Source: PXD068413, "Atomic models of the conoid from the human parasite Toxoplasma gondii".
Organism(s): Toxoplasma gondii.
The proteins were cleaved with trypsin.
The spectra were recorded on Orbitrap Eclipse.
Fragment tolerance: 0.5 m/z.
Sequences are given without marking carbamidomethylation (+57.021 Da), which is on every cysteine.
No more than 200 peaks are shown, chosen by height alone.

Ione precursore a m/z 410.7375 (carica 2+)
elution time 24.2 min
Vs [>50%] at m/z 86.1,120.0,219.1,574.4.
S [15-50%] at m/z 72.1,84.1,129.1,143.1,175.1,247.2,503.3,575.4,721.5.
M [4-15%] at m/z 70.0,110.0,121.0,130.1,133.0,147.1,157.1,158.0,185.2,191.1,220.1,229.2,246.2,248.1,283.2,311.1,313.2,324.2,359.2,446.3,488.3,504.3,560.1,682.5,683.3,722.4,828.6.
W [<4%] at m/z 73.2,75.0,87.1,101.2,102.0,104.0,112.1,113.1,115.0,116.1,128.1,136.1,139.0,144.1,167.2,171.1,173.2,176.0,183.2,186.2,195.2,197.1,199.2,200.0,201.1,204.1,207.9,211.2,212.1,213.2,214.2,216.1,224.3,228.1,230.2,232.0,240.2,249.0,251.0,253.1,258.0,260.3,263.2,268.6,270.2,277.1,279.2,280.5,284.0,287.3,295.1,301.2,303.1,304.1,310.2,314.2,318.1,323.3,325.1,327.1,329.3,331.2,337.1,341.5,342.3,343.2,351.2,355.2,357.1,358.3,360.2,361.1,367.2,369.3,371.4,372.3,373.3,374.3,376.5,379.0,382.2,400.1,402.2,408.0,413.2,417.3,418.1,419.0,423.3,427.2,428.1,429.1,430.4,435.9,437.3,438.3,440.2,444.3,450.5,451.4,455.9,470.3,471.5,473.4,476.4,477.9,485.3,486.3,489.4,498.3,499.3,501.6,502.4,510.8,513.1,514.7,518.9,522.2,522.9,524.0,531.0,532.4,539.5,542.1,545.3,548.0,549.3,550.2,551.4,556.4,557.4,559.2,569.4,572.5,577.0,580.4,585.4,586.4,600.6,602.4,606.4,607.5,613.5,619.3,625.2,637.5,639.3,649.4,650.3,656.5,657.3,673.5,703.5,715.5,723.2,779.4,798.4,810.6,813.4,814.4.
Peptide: VFAGSLAR - 0.99
Molecular formula: C37H61N11O10; Calculated mass: 819.4603 Da; Protein: Protein kinase (TGME49_231070, S8F667); Protein positions: 728-735; Species: Toxoplasma gondii; Order not fixed by the main ion series: none
Peak labels:
ion	m/z
imm(L/I)	86.1
imm(F)	120.0
y1-18	157.1
y1	175.1
a2	219.1
y2	246.2
b2	247.2
y3	359.2
y3 isotope	360.2
b5-18	444.3
y4	446.3
y5-17	486.3
y5	503.3
y5 isotope	504.3
y6-18	556.4
y6	574.4
b6	575.4
y7	721.5
y7 isotope	722.4